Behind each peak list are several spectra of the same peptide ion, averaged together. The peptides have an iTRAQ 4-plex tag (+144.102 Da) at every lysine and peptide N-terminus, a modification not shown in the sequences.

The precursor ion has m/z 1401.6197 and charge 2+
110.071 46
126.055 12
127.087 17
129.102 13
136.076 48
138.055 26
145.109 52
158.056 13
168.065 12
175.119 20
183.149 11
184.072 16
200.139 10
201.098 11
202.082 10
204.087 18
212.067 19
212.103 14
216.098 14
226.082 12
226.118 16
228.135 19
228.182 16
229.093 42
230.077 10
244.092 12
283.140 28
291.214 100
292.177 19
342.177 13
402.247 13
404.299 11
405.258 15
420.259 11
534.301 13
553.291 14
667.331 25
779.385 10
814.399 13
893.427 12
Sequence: FFNNFQT[+79.9663]DSIDNEINNMNEK
Estimated probability: 55%
Close rivals: FFNNFQTDS[+79.9663]IDNEINNMNEK 35%
Positional isomers that this scan does not fully resolve.
Labelled peaks (first sequence): 291.214 y(1) | 420.259 y(2) | 534.301 y(3) | 779.385 y(5) | 893.427 y(6) | 292.177 b(1) | 553.291 b(3) | 667.331 b(4) | 814.399 b(5) | 402.247 y(2)-H2O | 342.177 int(INN) | 145.109 whole tag

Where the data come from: Sampled organism(s): Plasmodium falciparum. Spectra were acquired by HCD fragmentation.